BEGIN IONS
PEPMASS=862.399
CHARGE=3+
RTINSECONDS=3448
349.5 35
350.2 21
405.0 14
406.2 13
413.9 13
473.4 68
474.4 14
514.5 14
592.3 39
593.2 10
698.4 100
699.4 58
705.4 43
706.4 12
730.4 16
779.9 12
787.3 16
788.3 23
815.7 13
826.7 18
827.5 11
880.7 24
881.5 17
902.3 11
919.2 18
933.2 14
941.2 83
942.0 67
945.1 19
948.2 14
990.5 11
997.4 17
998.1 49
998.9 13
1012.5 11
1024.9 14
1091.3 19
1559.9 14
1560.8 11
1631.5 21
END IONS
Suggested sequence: (ac)-SEFWLC(cam)FNC(cam)C(cam)IAEQPQPK(tmt)
Confidence in the match: 99%
Calculated monoisotopic mass: 2584.1752 Da; Share of listed intensity explained: 56%; Precursor neutral mass: 2584.175 Da
Fragment matches: y5++ 413.9, y2 473.4, y2 isotope 474.4, b4 592.3, b4 isotope 593.2, y4 698.4, y4 isotope 699.4, b5 705.4, b5 isotope 706.4, y10++ 730.4, y11++ 787.3, b12++ 815.7, y5 826.7, y5 isotope 827.5, b13++ 880.7, y13++ 941.2, y14++ 997.4, b7 1012.5

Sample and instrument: Sample organism: Homo sapiens. Sample details: material: cell line lysate. The digest was prepared with trypsin. The peptide ions were fragmented by CID; the mass spectrometer was Orbitrap Fusion. Low-resolution MS/MS; allow 0.5 m/z on fragment masses.